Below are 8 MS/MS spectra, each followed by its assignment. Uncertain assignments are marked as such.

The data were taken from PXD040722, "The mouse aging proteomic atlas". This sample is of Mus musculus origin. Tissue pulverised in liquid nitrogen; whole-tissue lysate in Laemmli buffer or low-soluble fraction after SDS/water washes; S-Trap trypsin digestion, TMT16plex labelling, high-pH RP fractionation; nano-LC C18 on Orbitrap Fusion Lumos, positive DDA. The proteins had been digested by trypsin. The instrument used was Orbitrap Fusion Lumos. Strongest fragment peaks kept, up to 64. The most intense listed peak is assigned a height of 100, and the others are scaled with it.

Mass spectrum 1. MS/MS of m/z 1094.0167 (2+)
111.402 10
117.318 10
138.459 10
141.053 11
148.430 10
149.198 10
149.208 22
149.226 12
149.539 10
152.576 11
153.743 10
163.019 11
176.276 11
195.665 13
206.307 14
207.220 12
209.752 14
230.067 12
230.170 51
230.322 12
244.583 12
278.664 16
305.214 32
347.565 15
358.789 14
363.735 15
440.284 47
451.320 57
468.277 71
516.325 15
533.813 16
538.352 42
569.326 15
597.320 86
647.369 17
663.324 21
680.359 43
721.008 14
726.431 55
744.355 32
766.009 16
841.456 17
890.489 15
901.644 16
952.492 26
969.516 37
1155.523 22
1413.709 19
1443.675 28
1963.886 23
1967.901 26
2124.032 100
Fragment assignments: y1 (451.320), y2 (538.352), y4 (726.431), y5 (841.456), y6 (969.516), y10 (1443.675), b1 (468.277), b2 (597.320), b3 (744.355), y6-NH3 (952.492), b3-CH4SO (680.359), b5-CH4SO (890.489), a1 (440.284), a2 (569.326), tag ion (305.214)
Putative peptide: [+304.2071]-YEM[+15.9949]PLC[+45.9877]DQDSTSK[+304.2071], 90%
Protein match: Synaptophysin-like protein 2 (Sypl2, O89104)

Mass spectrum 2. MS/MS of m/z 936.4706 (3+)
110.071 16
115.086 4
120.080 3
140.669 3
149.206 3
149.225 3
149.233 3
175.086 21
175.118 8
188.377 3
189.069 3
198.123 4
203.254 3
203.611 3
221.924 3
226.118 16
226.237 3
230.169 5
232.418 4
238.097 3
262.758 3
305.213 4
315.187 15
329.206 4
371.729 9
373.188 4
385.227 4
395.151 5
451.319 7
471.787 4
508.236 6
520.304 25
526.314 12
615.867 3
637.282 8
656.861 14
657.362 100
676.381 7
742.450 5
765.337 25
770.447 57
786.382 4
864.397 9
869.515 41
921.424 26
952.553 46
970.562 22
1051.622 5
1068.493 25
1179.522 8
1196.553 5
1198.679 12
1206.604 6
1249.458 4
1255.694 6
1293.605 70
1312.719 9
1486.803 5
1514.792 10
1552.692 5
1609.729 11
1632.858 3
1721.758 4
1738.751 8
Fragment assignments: y1 (175.118), y3 (395.151), y4 (508.236), y5 (637.282), y7 (765.337), y8 (864.397), y9 (921.424), y10 (1068.493), y11 (1196.553), y12 (1293.605), y14 (1552.692), y15 (1609.729), y16 (1738.751), b2 (520.304), b3 (657.362), b4 (770.447), b5 (869.515), b6 (970.562), b8 (1198.679), b9 (1255.694), b10 (1312.719), b10^2 (656.861), b11 (1514.792), y11-NH3 (1179.522), b6-H2O (952.553), b7-H2O (1051.622), b7-H2O^2 (526.314), a4 (742.450), a11 (1486.803), internal-PQ-CO (198.123), internal-PQ (226.118), internal-PQF (373.188), immonium H (110.071), immonium F (120.080), tag ion (305.213)
Putative peptide: [+304.2071]-TNHLVTVEGGW[+15.9949]PQFGVGAEIC[+45.9877]AR, 40%

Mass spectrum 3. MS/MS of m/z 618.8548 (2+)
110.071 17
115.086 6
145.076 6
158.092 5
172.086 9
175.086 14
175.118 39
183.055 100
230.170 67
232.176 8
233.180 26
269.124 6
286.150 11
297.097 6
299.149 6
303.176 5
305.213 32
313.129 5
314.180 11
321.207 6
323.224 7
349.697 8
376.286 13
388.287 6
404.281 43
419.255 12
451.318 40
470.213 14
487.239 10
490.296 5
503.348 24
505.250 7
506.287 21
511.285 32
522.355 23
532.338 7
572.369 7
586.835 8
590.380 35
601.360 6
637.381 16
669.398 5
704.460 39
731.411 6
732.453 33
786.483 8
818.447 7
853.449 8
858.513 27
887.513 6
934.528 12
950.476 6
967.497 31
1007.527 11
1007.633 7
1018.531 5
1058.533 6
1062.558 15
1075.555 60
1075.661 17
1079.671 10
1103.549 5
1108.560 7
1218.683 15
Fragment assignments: y1 (175.118), y2 (303.176), y3 (505.250), y5 (731.411), y6 (818.447), b1 (419.255), b2 (506.287), b4 (732.453), b5 (934.528), y1-NH3 (158.092), y2-NH3 (286.150), y3-H2O (487.239), b3-H2O (601.360), a4 (704.460), tag ion (305.213)
Putative peptide: (tmtpro)-NSILW(ox)QR, 90%
Theoretical neutral mass: 1235.6947 Da; Protein match: Titin (Ttn, A2ASS6); Residues the ladder does not order: none

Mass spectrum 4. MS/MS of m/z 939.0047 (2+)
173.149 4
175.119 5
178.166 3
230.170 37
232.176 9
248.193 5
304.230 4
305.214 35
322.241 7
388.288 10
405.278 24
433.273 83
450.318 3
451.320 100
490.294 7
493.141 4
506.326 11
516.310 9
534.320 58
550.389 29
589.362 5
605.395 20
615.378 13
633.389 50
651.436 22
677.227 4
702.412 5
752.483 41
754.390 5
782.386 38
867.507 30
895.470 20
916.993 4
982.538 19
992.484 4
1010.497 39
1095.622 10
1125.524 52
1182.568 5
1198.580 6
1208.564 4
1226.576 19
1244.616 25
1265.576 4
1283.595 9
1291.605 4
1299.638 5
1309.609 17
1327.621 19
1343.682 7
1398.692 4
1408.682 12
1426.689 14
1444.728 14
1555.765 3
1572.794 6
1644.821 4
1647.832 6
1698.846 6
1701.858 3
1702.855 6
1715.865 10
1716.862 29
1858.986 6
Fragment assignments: y1 (451.320), y2 (550.389), y3 (651.436), y4 (752.483), y5 (867.507), y6 (982.538), y7 (1095.622), y8 (1244.616), y9 (1343.682), y10 (1444.728), b1 (433.273), b2 (534.320), b3 (633.389), b4 (782.386), b5 (895.470), b6 (1010.497), b7 (1125.524), b8 (1226.576), b9 (1327.621), b10 (1426.689), b2-H2O (516.310), b3-H2O (615.378), b6-H2O (992.484), b8-H2O (1208.564), b9-H2O (1309.609), b10-H2O (1408.682), a1 (405.278), a2 (506.326), a3 (605.395), a4 (754.390), a8 (1198.580), a10 (1398.692), internal-C[+45.9877]LDD (493.141), tag ion (305.214)
Putative peptide: [+304.2071]-QTVC[+45.9877]LDDTTVK[+304.2071], 90%

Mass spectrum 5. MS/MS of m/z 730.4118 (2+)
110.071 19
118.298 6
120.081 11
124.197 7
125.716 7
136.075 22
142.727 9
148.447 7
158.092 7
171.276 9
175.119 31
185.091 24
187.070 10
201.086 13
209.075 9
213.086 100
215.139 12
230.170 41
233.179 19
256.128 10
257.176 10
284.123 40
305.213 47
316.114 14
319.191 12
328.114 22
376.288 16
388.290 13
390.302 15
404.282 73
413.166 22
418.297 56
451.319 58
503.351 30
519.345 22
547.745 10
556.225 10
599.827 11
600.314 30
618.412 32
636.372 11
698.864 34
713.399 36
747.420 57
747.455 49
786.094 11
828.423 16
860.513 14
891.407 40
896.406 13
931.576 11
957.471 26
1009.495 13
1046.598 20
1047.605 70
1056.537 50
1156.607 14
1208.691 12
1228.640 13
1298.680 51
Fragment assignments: y1 (451.319), y2 (600.314), y3 (713.399), y4 (828.423), y5 (957.471), y6 (1056.537), b1 (404.282), b2 (503.351), b4 (747.420), b6 (1009.495), a1 (376.288), tag ion (305.213)
Putative peptide: [+304.2071]-VVQ[+0.9840]DLC[+45.9877]K[+304.2071], 90%
Protein match: Electron transfer flavoprotein subunit alpha, mitochondrial (Etfa, Q99LC5)

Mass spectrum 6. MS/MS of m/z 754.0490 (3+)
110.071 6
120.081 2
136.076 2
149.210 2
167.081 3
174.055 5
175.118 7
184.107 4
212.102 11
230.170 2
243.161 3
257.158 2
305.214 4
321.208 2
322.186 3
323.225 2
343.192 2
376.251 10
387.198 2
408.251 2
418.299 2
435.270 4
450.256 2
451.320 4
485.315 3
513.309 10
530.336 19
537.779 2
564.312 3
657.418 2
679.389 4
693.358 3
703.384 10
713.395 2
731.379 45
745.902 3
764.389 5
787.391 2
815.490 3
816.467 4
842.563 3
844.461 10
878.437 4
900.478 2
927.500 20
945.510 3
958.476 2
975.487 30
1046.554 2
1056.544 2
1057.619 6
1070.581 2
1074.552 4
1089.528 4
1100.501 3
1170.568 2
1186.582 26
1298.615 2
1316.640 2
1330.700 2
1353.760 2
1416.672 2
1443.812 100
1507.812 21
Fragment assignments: y1 (175.118), y2 (322.186), y3 (435.270), y4 (564.312), y5 (693.358), y6 (764.389), y7 (878.437), y8 (975.487), y9 (1089.528), y10 (1186.582), y12 (1416.672), b1 (376.251), b2 (513.309), b2^2 (257.158), b3 (731.379), b4 (844.461), b5 (945.510), b6 (1074.552), b6^2 (537.779), b5-H2O (927.500), b6-H2O (1056.544), a2 (485.315), a3 (703.384), a4 (816.467), a6 (1046.554), internal-PN-CO (184.107), internal-PN (212.102), immonium H (110.071), immonium F (120.081), tag ion (305.214)
Putative peptide: (tmtpro)-AHW(diox)LTEPNPNAEELFR, 90%
Theoretical neutral mass: 2259.1245 Da; Protein match: Ryanodine receptor 1 (Ryr1, E9PZQ0); Residues the ladder does not order: none

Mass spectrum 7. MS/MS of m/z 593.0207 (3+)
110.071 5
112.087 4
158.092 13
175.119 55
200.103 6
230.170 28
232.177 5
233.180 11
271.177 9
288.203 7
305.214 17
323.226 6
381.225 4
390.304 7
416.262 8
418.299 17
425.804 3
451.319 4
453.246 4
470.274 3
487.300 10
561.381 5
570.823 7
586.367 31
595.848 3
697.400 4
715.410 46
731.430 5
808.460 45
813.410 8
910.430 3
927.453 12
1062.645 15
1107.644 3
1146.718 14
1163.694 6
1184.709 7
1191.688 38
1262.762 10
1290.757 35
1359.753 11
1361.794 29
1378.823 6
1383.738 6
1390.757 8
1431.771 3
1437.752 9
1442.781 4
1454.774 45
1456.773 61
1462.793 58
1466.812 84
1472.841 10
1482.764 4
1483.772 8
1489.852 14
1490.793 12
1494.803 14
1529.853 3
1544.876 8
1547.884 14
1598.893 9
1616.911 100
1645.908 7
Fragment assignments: y1 (175.119), y2 (288.203), y3 (416.262), y4 (487.300), y5 (586.367), y6 (715.410), y8 (927.453), y9 (1359.753), b1 (418.299), b2^2 (425.804), b4 (1062.645), b5 (1191.688), b6 (1290.757), b7 (1361.794), b8 (1489.852), y1-NH3 (158.092), y2-NH3 (271.177), y4-NH3 (470.274), y6-H2O (697.400), y7-NH3 (813.410), y8-NH3 (910.430), a1 (390.304), a5 (1163.694), a6 (1262.762), immonium R-NH3 (112.087), tag ion (305.214)
Putative peptide: (tmtpro)-LK(tmtpro)D(-h2o)DEVAQLR, 80%; or (tmtpro)-LK(tmtpro)DD(-h2o)EVAQLR, 10%
Protein match: L-lactate dehydrogenase B chain (Ldhb, P16125)

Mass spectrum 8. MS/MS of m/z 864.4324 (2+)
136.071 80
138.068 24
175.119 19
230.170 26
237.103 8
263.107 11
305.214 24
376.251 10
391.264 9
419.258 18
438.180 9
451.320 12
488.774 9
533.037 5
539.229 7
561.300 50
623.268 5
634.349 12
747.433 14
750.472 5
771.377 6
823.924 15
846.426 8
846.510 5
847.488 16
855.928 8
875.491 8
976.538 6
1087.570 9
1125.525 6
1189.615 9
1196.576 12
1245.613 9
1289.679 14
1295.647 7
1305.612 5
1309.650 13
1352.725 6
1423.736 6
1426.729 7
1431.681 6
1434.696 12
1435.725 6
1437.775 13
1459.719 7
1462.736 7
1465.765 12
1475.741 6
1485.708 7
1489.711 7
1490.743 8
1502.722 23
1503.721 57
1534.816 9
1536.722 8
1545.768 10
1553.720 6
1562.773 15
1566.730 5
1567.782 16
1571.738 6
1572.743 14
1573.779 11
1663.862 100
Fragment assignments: y2 (263.107), b1 (419.258), b4 (634.349), b5 (747.433), b6 (875.491), b7 (976.538), b9 (1196.576), b10 (1309.650), b11 (1465.765), a1 (391.264), tag ion (305.214)
Putative peptide: [+304.2071]-NGGTLQTC[+45.9877]ALRP[+15.9949]M, 80%; or [+304.2071]-NGGTLQTC[+45.9877]ALRPM[+15.9949], 5%